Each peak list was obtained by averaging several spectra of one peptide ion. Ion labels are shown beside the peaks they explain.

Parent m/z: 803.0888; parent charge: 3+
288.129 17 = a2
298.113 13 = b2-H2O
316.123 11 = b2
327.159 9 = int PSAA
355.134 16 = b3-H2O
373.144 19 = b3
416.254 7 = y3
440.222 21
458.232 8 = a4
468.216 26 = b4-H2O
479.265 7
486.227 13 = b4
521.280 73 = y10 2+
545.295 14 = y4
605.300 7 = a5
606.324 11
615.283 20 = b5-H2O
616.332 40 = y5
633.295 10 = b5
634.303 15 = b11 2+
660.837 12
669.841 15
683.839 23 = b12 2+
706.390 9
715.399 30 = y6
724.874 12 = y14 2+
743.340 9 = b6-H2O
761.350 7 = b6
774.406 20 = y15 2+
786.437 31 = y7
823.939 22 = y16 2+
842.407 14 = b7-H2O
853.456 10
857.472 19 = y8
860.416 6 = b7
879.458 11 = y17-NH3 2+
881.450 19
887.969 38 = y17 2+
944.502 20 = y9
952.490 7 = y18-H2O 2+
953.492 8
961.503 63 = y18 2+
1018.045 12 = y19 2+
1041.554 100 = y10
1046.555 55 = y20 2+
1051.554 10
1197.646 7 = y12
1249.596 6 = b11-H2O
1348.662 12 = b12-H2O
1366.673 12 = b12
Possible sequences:
* EWGLFQVVNHGVPSAAVAELQR, 99%
Mods: none; Calculated mass: 2406.2444 Da; Matched intensity: 88%; Order taken from the database: E1-W2, N9-H10, L20-R22

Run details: The biological source of the sample is Zea mays. Fragmentation by CID.